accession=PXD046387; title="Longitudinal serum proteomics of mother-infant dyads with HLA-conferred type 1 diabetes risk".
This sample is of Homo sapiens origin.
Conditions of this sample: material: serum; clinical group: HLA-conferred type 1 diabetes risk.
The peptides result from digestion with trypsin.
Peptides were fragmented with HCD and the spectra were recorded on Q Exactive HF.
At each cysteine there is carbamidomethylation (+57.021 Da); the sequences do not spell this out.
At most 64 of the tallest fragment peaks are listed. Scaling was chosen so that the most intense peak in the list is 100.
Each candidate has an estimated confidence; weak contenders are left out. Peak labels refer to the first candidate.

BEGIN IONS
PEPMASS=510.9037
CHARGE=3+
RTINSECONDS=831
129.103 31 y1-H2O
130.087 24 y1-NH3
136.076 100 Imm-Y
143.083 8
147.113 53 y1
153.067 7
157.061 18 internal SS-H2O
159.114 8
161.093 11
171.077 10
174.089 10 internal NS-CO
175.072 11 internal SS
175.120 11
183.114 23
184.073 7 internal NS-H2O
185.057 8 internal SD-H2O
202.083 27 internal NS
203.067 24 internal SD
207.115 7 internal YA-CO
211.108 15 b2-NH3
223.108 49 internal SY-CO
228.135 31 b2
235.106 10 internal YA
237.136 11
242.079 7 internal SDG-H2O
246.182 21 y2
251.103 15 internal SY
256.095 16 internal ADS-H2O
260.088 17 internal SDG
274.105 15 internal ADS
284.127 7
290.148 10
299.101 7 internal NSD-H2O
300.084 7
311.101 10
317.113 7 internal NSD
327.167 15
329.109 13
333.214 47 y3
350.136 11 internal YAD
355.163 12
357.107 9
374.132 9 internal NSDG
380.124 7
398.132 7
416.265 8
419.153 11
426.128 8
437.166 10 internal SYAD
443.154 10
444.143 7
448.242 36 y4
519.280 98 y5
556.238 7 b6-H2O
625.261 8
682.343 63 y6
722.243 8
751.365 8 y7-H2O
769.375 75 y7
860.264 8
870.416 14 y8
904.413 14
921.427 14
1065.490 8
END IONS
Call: INSDGSSTSYADSVK, 0.99
Mods: none
Chemical formula: C62H99N17O28
Mass error: +3.1 ppm
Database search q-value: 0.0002
From protein: Immunoglobulin heavy variable 3-74 (IGHV3-74, A0A0B4J1X5)
Protein positions: 70-84
Species: Homo sapiens
Observed mass: 1529.689 Da
Order not fixed by the main ion series: I1-N2, S3-S7